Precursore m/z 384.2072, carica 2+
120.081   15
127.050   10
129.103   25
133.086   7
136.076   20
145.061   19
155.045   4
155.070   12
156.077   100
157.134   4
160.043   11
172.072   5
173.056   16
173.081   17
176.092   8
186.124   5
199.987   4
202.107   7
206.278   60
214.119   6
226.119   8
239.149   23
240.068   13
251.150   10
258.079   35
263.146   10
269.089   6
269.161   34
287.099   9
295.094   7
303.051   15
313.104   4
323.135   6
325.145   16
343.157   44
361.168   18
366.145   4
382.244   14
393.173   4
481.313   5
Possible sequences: {"DGNVLLH": "very strong"}
Mods: none
Formula: C33H54N10O11
Intensity explained: 34%
Bond coverage: 5 of 6
Protein match: T-complex protein 1 subunit zeta (CCT6A, P40227)
Residues: 59-65
Species: Homo sapiens
Observed mass: 766.400 Da
Residues whose order the peaks leave open: D1-G2
Marked peaks:
m/z 156.077: y(1)
m/z 269.161: y(2)
m/z 145.061: a(2)
m/z 173.056: b(2)
m/z 382.244: y(3)
m/z 251.150: y(2)-H2O
m/z 287.099: b(3)
m/z 269.089: b(3)-H2O
m/z 481.313: y(4)
m/z 155.045: b(2)-H2O

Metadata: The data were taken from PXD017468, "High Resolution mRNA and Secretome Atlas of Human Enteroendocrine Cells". Sample source (organism): Homo sapiens. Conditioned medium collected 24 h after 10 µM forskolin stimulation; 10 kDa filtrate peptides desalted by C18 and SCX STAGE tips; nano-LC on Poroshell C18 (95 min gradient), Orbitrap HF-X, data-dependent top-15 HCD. The sample: material: organoid conditioned medium; treatment: forskolin; dose: 10 µM; time: 24 h secretion after 5 days differentiation; extract: 10 kDa filtrate, endogenous peptides. The proteins underwent trypsin digestion. Fragmentation was done with HCD.